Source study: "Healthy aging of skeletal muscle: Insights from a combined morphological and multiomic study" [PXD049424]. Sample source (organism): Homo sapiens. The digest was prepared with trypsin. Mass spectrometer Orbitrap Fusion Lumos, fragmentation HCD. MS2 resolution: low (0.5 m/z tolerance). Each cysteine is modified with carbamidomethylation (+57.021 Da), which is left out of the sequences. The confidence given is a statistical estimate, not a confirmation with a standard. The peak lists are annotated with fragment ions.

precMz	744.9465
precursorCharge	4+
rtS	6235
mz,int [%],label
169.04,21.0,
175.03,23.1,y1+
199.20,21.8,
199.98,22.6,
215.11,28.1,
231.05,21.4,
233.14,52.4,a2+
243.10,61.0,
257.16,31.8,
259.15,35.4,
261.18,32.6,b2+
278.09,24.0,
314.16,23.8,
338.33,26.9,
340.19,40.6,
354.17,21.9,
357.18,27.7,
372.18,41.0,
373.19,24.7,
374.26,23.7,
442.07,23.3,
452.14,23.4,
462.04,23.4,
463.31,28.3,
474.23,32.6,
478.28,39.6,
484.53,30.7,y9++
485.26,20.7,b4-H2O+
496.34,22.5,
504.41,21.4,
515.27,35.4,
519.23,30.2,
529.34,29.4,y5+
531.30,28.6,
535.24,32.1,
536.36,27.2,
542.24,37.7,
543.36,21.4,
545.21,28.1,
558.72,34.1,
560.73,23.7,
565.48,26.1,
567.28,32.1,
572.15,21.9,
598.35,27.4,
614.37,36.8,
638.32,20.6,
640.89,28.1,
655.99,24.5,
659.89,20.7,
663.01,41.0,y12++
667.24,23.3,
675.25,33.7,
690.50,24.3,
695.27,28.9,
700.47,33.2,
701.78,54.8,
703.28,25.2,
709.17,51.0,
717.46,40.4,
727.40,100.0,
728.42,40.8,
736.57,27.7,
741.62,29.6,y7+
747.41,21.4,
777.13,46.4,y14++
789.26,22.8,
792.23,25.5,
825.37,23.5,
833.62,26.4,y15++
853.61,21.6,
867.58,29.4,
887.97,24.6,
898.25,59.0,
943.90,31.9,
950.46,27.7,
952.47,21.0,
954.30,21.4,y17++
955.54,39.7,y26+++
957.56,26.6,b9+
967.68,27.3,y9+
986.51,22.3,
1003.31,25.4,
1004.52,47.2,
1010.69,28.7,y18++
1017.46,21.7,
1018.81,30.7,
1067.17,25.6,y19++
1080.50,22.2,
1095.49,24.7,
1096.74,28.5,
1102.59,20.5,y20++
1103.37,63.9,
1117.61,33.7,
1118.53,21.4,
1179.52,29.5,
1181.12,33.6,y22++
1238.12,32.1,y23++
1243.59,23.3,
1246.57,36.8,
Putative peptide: IFQNNGVALLLQLLDTKKPELVLAAVR (confidence 99%)
Calculated monoisotopic mass: 2975.7536 Da; Precursor error: +1.1 ppm; Cleavages seen: 15 of 26; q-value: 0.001; Source protein: Protein unc-45 homolog B (UNC45B, Q8IWX7); Location: 175-201; Protein's organism: Homo sapiens; Precursor neutral mass: 2975.757 Da